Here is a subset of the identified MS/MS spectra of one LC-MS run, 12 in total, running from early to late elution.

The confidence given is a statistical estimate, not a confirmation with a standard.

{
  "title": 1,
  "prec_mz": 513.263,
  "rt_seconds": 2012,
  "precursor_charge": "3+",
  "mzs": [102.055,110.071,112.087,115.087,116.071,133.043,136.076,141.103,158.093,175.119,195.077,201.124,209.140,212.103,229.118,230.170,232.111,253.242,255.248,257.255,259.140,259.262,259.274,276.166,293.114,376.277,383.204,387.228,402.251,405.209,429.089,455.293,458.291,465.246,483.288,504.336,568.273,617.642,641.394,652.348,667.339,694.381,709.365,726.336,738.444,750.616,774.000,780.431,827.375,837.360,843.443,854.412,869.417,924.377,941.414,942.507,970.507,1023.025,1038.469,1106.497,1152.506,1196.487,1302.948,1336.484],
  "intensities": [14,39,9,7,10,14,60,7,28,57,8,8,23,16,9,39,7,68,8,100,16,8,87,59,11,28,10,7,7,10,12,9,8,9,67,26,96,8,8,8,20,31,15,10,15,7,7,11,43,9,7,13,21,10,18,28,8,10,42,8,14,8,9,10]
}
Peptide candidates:
1. (tmt)-RNPNC(cam)VYETR, 0.99
Chemical formula: C61[13C]4H105N20[15N]O20S | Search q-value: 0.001 | Organism: Mytilus galloprovincialis
Fragment ions:
- immonium E, 102.055
- immonium R-17, 112.087
- immonium C(cam), 133.043
- immonium Y, 136.076
- y1-17, 158.093
- y1, 175.119
- int(NP), 212.103
- whole tag, 230.170
- y2-17, 259.140
- y2, 276.166
- int(YE), 293.114
- y3, 405.209
- b2-17, 483.288
- y4, 568.273
- y5, 667.339
- b4-17, 694.381
- y6, 827.375
- b5-17, 854.412
- y7, 941.414
- a6, 942.507
- b6, 970.507
- y8, 1038.469
- y9, 1152.506

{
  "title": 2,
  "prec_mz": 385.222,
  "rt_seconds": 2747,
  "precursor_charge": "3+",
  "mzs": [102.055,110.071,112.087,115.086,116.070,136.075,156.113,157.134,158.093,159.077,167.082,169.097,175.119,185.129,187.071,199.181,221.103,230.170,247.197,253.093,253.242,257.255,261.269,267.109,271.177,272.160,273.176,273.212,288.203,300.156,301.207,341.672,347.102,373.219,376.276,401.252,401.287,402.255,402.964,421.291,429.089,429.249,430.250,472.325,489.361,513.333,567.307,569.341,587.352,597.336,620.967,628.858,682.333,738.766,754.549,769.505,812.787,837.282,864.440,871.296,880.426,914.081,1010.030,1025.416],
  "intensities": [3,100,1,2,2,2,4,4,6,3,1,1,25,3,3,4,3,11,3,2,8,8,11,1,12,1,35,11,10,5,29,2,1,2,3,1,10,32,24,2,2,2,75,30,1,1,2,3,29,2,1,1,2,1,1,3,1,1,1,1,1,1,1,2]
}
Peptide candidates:
1. (tmt)-AEHDALLR, 0.99
Chemical formula: C47[13C]4H85N14[15N]O15 | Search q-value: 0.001
Fragment ions:
- immonium E, 102.055
- immonium H, 110.071
- immonium R-17, 112.087
- int(AL-28), 157.134
- y1-17, 158.093
- int(DA-28), 159.077
- y1, 175.119
- int(AL), 185.129
- int(DA), 187.071
- whole tag, 230.170
- int(HD), 253.093
- int(EH), 267.109
- y2-17, 271.177
- a1, 273.212
- y2, 288.203
- int(DAL), 300.156
- b1, 301.207
- b4(2+), 341.672
- y3, 401.287
- a2, 402.255
- b2, 430.250
- y4, 472.325
- b3, 567.307
- y5-18, 569.341
- y5, 587.352
- b4, 682.333

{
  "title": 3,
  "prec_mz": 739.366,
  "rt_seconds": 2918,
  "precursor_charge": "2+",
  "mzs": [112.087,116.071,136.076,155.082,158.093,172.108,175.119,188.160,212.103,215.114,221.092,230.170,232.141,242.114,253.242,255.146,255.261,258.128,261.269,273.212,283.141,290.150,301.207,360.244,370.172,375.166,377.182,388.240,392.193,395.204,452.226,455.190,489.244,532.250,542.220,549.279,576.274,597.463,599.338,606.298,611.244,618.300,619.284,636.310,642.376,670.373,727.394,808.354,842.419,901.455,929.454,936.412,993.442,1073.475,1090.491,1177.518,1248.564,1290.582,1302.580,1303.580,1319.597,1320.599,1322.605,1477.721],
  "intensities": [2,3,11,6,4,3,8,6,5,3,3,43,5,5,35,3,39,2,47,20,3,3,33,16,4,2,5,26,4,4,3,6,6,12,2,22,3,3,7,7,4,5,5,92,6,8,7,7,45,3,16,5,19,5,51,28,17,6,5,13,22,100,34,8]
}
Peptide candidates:
1. (tmt)-ASPGGAGDSPGYGR, 0.99
Chemical formula: C59[13C]4H97N18[15N]O22 | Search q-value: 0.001
Fragment ions:
- immonium R-17, 112.087
- immonium Y, 136.076
- int(PG), 155.082
- y1-17, 158.093
- y1, 175.119
- int(PGG), 212.103
- y2-17, 215.114
- int(GY), 221.092
- whole tag, 230.170
- y2, 232.141
- int(SPG), 242.114
- a1, 273.212
- int(PGGA), 283.141
- b1, 301.207
- a2, 360.244
- int(PGYG), 375.166
- b2, 388.240
- y3, 395.204
- y4, 452.226
- int(PGGAGD), 455.190
- y5-17, 532.250
- y5, 549.279
- b5, 599.338
- y6-18, 618.300
- y6-17, 619.284
- y6, 636.310
- a6, 642.376
- b6, 670.373
- b7, 727.394
- y8, 808.354
- b8, 842.419
- a9, 901.455
- b9, 929.454
- y10, 936.412
- y11, 993.442
- y12-17, 1073.475
- y12, 1090.491
- y13, 1177.518
- precursor, 1477.721

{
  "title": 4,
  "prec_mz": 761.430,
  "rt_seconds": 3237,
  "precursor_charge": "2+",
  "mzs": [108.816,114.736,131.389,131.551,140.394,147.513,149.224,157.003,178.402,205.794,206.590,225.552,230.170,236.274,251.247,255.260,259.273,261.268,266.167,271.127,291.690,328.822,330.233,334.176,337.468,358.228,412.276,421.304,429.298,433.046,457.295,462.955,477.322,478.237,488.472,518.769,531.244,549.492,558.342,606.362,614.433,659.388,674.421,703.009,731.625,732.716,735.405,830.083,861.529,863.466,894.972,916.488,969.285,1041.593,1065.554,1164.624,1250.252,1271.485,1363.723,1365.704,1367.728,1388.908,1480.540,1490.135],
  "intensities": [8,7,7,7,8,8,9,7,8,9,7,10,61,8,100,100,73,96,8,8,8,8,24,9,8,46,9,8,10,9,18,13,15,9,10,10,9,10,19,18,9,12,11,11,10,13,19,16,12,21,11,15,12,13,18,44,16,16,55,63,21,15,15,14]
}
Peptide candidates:
1. (tmt)-QVTTQEETK(tmt), 0.99
Chemical formula: C59[13C]8H114N14[15N]2O23 | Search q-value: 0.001 | Organism: Mytilus galloprovincialis
Fragment ions:
- whole tag, 230.170
- a1, 330.233
- b1, 358.228
- a2, 429.298
- b2, 457.295
- y2, 477.322
- b3, 558.342
- y3, 606.362
- b4, 659.388
- y4, 735.405
- y5, 863.466
- b6, 916.488
- y7, 1065.554
- y8, 1164.624

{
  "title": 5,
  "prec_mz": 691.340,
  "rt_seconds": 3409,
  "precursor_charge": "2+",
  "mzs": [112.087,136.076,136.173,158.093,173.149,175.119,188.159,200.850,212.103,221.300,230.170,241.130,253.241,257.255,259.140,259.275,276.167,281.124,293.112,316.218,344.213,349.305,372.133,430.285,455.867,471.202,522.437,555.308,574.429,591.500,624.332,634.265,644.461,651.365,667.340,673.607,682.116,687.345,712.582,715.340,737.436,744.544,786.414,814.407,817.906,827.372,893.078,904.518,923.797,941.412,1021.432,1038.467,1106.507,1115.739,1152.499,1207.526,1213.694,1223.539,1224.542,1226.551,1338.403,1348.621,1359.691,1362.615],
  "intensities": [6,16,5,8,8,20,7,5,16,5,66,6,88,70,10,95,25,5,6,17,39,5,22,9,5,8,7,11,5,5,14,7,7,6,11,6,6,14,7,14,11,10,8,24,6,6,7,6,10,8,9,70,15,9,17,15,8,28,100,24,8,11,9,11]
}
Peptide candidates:
1. (tmt)-NPNC(cam)VYETR, 0.99
Chemical formula: C55[13C]4H93N16[15N]O19S | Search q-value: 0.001 | Organism: Mytilus galloprovincialis
Fragment ions:
- immonium R-17, 112.087
- immonium Y, 136.076
- y1-17, 158.093
- y1, 175.119
- whole tag, 230.170
- y2-17, 259.140
- y2, 276.167
- a1, 316.218
- b1, 344.213
- int(PNC(cam)), 372.133
- int(PNC(cam)V), 471.202
- b3, 555.308
- int(PNC(cam)VY), 634.265
- y5, 667.340
- a4, 687.345
- b4, 715.340
- a5, 786.414
- b5, 814.407
- y6, 827.372
- y7, 941.412
- y8-17, 1021.432
- y8, 1038.467
- b7, 1106.507

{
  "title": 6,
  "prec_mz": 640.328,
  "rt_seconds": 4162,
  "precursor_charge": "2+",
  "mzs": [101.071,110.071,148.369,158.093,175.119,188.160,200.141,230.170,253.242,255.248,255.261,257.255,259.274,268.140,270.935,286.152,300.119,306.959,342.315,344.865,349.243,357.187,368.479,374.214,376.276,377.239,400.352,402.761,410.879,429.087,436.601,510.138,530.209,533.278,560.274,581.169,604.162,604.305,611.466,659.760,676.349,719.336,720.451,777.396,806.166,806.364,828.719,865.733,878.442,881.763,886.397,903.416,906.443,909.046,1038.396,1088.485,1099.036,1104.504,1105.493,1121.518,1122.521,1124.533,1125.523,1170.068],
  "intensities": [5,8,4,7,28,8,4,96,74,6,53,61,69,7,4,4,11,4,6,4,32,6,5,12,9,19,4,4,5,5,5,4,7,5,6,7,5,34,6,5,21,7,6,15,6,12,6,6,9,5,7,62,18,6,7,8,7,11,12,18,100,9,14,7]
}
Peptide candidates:
1. (tmt)-FPSDTEAQR, 0.99
Chemical formula: C52[13C]4H87N14[15N]O19 | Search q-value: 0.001
Fragment ions:
- immonium Q, 101.071
- y1-17, 158.093
- y1, 175.119
- whole tag, 230.170
- y2-17, 286.152
- int(PSD), 300.119
- a1, 349.243
- y3-17, 357.187
- y3, 374.214
- b1, 377.239
- int(PSDTE), 530.209
- y5, 604.305
- b4, 676.349
- y6, 719.336
- b5, 777.396
- y7, 806.364
- a6, 878.442
- y8-17, 886.397
- y8, 903.416
- b6, 906.443

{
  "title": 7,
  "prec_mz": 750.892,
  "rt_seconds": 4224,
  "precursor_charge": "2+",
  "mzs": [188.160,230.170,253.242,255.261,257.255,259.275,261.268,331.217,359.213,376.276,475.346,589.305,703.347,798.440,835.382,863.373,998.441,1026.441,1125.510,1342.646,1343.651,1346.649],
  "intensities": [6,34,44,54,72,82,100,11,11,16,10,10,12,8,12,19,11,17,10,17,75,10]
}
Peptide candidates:
1. (tmt)-ETENC(cam)YVK(tmt), 0.99
Chemical formula: C59[13C]8H107N13[15N]2O21S | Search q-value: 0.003 | Organism: Mytilus galloprovincialis
Fragment ions:
- whole tag, 230.170
- a1, 331.217
- b1, 359.213
- y1, 376.276
- y2, 475.346
- b3, 589.305
- b4, 703.347
- y4, 798.440
- a5, 835.382
- b5, 863.373
- a6, 998.441
- b6, 1026.441
- b7, 1125.510

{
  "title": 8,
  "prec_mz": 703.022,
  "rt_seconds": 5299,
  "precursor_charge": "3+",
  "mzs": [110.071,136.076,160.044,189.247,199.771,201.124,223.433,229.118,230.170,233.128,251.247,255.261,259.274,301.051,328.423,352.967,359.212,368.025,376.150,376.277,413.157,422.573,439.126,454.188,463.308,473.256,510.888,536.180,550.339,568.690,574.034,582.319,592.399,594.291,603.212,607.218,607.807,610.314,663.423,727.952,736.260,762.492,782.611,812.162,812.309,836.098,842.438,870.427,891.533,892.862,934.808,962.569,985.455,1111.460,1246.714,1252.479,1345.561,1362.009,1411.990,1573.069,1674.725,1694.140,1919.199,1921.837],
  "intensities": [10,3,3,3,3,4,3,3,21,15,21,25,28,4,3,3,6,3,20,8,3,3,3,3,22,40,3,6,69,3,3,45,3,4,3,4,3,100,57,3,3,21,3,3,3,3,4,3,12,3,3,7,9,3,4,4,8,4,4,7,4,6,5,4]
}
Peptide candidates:
1. (tmt)-ENHPYDC(cam)AEVISSK(tmt), 0.99
Chemical formula: C85[13C]8H145N21[15N]2O30S | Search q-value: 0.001
Fragment ions:
- immonium H, 110.071
- immonium Y, 136.076
- int(IS), 201.124
- int(EV), 229.118
- whole tag, 230.170
- b1, 359.212
- int(PYD), 376.150
- y1, 376.277
- int(YDC(cam)), 439.126
- y2, 463.308
- b2, 473.256
- int(PYDC(cam)), 536.180
- y3, 550.339
- a3, 582.319
- int(PYDC(cam)A), 607.218
- b3, 610.314
- y4, 663.423
- int(PYDC(cam)AE), 736.260
- y5, 762.492
- a5, 842.438
- b5, 870.427
- y6, 891.533
- y7, 962.569
- b6, 985.455
- b9, 1345.561

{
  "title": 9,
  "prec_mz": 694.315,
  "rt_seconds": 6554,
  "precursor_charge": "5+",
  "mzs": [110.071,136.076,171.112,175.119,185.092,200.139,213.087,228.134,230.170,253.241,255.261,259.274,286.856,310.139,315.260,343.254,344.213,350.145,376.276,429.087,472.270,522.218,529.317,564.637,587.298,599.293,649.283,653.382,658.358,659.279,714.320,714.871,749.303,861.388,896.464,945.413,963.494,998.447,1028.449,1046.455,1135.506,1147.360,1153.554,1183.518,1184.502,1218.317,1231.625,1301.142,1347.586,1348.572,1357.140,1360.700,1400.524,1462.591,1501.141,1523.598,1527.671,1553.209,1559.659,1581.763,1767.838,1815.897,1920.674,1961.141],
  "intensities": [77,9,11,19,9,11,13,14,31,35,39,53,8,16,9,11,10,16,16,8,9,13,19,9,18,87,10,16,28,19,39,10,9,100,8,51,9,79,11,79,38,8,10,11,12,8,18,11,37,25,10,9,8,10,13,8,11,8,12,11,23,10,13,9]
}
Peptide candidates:
1. (tmt)-NQDNEDTHNINSVTPPDPDHHFDGYFGR, 0.99
Chemical formula: C146[13C]4H212N43[15N]O52 | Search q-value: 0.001 | Organism: Mytilus galloprovincialis
Fragment ions:
- immonium H, 110.071
- immonium Y, 136.076
- y1, 175.119
- int(PD-28), 185.092
- int(NI-28), 200.139
- int(PD), 213.087
- int(NI), 228.134
- whole tag, 230.170
- int(PPD), 310.139
- b1, 344.213
- int(PDH), 350.145
- b2, 472.270
- int(PPDPD), 522.218
- b3, 587.298
- y5, 599.293
- b9(2+), 649.283
- int(PPDPDH), 659.279
- y6, 714.320
- int(PDHHFD), 749.303
- y7, 861.388
- b6, 945.413
- y8, 998.447
- b7-18, 1028.449
- b7, 1046.455
- y9, 1135.506
- b8, 1183.518
- y11, 1347.586
- y13, 1559.659

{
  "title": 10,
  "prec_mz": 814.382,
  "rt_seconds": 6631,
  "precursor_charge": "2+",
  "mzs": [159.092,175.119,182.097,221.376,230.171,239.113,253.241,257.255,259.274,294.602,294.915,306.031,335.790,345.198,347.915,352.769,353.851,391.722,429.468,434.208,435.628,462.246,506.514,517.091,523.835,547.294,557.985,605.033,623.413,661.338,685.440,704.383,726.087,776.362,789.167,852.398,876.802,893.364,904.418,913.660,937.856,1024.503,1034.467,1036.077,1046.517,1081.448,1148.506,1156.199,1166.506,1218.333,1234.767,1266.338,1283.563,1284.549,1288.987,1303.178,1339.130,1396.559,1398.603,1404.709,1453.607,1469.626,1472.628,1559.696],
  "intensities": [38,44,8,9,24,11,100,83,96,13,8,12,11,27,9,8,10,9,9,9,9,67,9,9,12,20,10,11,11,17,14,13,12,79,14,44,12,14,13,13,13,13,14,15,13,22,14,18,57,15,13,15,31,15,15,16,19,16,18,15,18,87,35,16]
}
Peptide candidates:
1. (tmt)-DTTNDQFDWTR, 0.99
Chemical formula: C67[13C]4H103N18[15N]O25 | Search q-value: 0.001 | Organism: Mytilus galloprovincialis
Fragment ions:
- immonium W, 159.092
- y1, 175.119
- whole tag, 230.171
- b1, 345.198
- y3, 462.246
- b3, 547.294
- b4, 661.338
- b5, 776.362
- y6, 852.398
- b6, 904.418
- b7-17, 1034.467
- b8-18, 1148.506
- b8, 1166.506
- y10, 1283.563

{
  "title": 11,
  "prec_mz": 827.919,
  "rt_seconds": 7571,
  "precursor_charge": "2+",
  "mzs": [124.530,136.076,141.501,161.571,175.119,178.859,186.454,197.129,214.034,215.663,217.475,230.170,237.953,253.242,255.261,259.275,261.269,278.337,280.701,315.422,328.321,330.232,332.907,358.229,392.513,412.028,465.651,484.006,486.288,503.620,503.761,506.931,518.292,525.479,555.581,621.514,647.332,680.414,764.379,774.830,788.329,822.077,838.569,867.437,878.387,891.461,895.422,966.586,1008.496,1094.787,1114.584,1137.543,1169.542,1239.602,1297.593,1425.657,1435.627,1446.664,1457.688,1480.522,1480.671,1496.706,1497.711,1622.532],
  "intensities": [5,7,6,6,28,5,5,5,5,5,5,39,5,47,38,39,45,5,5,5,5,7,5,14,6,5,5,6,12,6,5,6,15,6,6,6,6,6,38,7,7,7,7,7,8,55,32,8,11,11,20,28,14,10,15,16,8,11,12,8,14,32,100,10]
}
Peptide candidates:
1. (tmt)-QQYDMIELTER, 0.99
Chemical formula: C68[13C]4H116N17[15N]O24S | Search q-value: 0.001
Fragment ions:
- immonium Y, 136.076
- y1, 175.119
- whole tag, 230.170
- a1, 330.232
- b1, 358.229
- b2, 486.288
- y4, 518.292
- y5, 647.332
- b4, 764.379
- b5-17, 878.387
- y7, 891.461
- b5, 895.422
- b6, 1008.496
- b7, 1137.543
- y9, 1169.542
- y10, 1297.593

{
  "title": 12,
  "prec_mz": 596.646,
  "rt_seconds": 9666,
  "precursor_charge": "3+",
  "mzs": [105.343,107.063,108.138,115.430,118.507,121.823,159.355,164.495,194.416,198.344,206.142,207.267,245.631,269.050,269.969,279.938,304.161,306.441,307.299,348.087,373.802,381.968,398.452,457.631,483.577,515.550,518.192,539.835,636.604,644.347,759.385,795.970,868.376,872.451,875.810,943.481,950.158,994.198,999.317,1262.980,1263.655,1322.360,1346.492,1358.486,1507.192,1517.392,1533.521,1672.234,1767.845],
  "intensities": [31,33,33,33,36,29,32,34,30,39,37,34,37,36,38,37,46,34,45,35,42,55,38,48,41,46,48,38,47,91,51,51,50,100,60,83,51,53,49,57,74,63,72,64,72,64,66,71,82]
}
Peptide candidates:
1. (tmt)-ETPSLDALLEADER, 0.90
Chemical formula: C73[13C]4H127N18[15N]O29 | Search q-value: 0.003 | Organism: Mytilus galloprovincialis
Fragment ions:
- y2, 304.161
- b4, 644.347
- b6, 872.451
- b7, 943.481

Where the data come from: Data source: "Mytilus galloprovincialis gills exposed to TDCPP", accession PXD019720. The sample under study is from Mytilus galloprovincialis. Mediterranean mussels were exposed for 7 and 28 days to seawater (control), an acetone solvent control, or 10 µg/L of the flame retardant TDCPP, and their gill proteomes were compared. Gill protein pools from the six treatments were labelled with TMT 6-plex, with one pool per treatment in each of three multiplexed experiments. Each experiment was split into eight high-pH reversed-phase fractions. The sample: run type: fraction series; material: gills; mixed conditions: control, solvent control (acetone) and TDCPP 10 µg/L at 7 and 28 days; extract: high pH reversed-phase peptide fraction; fraction: fraction 2. For digestion, trypsin was used. Instrument = LTQ Orbitrap Elite.